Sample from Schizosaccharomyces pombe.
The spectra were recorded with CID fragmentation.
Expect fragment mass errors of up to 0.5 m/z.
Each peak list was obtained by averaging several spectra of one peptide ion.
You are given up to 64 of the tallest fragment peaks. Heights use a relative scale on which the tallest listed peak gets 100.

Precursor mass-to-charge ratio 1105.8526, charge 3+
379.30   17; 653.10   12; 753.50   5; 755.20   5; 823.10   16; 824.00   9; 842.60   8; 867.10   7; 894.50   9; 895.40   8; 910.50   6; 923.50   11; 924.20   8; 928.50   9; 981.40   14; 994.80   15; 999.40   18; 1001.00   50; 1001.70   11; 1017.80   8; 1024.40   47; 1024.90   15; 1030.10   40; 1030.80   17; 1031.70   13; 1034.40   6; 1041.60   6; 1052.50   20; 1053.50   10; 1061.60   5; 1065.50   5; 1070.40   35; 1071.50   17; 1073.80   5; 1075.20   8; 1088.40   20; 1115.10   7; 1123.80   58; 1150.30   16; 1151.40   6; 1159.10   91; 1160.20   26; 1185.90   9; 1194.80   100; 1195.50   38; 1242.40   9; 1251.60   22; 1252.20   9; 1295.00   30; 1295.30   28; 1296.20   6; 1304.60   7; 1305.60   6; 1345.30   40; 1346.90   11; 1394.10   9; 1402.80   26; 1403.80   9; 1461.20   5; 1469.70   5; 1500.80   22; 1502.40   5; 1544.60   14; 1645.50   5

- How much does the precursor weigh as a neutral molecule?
  Computed: 3314.536 Da. Method: (m/z − 1.00728) × 3.

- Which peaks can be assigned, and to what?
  {"379.30": "y3", "823.10": "y15²⁺", "894.50": "y8", "910.50": "b9-H2O", "923.50": "y17²⁺", "928.50": "b19²⁺ or b9", "981.40": "b10-H2O or y18²⁺", "999.40": "b10", "1001.00": "y29³⁺", "1024.40": "y19²⁺", "1030.10": "y30³⁺", "1052.50": "b11-H2O", "1053.50": "b11-H2O isotope", "1070.40": "b11", "1071.50": "b11 isotope", "1075.20": "y20²⁺", "1123.80": "y21²⁺", "1159.10": "y22²⁺", "1194.80": "y23²⁺", "1295.00": "y25²⁺", "1345.30": "y26²⁺", "1402.80": "y27²⁺ or b28-H2O²⁺", "1500.80": "y29²⁺", "1544.60": "y30²⁺"}

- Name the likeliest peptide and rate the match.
  VESPVDTSLAAPTSDNSPSGVC[+57.0215]IHGELTDFGR (confidence 99%)

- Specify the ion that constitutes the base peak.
  The peak at m/z 1194.80 is y23²⁺: the last 23 residues (AAPTSDNSPSGVCIHGELTDFGR), charge 2+.

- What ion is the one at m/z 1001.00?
  The m/z 1001.00 peak is y29³⁺, meaning the last 29 residues (PVDTSLAAPTSDNSPSGVCIHGELTDFGR), charge 3+.

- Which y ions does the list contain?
  y3, y8, y15, y17, y19, y20, y21, y22, y23, y25, y26, y29 and y30.